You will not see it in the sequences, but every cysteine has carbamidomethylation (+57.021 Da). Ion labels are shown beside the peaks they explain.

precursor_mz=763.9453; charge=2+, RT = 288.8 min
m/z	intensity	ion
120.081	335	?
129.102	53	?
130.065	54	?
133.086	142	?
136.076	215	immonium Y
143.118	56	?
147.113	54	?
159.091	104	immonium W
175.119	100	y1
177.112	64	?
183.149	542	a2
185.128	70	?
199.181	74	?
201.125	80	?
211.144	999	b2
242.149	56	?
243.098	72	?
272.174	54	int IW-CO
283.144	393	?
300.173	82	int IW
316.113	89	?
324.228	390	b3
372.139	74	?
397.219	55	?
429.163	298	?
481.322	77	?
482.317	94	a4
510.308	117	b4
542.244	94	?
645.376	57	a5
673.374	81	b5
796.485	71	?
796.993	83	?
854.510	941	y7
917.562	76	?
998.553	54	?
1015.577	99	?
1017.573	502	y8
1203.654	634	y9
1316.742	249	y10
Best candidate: PLIWYPLNLLER, probability 90%
Mods: none
Monoisotopic mass: 1525.8657 Da
Mass error: +6.8 ppm
Bonds covered: 5 of 11
Protein: Translation initiation factor eIF2B subunit gamma (EIF2B3, Q9NR50)
Taxon: Homo sapiens
Residues whose order the peaks leave open: P1-L2, P6-E11

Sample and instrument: Organism: Homo sapiens. Sample details: strain: RPE-1; material: cells; time: 2 h chase. Cleaved with trypsin. Ions fragmented via HCD.